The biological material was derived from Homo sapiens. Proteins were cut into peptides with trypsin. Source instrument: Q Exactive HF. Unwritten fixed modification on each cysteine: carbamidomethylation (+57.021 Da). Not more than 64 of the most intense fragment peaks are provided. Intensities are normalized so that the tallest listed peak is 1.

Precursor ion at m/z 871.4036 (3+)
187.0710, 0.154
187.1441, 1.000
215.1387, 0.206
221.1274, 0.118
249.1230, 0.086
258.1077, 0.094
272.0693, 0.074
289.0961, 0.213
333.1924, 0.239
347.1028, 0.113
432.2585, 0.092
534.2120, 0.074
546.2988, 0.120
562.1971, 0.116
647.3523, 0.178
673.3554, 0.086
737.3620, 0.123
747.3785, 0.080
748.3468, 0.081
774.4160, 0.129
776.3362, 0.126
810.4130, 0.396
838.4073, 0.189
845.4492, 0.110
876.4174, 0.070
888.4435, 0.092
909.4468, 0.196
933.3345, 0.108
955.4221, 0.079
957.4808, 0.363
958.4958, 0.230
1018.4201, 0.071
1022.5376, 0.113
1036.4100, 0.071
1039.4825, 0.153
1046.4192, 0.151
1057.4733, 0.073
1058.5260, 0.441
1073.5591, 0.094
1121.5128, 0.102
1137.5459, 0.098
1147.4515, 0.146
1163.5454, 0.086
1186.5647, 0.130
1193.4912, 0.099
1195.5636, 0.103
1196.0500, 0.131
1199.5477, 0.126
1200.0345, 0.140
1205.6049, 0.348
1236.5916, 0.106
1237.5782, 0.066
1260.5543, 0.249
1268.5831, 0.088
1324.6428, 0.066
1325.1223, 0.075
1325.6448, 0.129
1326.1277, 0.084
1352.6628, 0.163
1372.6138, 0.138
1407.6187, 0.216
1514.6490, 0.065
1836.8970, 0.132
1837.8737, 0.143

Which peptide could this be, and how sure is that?
TICTYHPNCLFFTFYTNVWK, highly likely

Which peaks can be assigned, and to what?
187.1441: a2 | 1058.5260: y8 | 810.4130: y6 | 957.4808: y7 | 1205.6049: y9 | 1260.5543: b10 | 333.1924: y2 | 1407.6187: b11 | 215.1387: b2 | 647.3523: y5 | 1352.6628: y10 | 1147.4515: b9 | 1836.8970: y14 | 776.3362: b6 | 1199.5477: y18^2 | 546.2988: y4 | 221.1274: internal-FT-CO | 432.2585: y3 | 249.1230: internal-FT | 748.3468: a6

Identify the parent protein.
Plasma kallikrein (KLKB1, P03952), residues 229 to 248.

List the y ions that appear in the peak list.
y2, y3, y4, y5, y6, y7, y8, y9, y10, y14 and y18.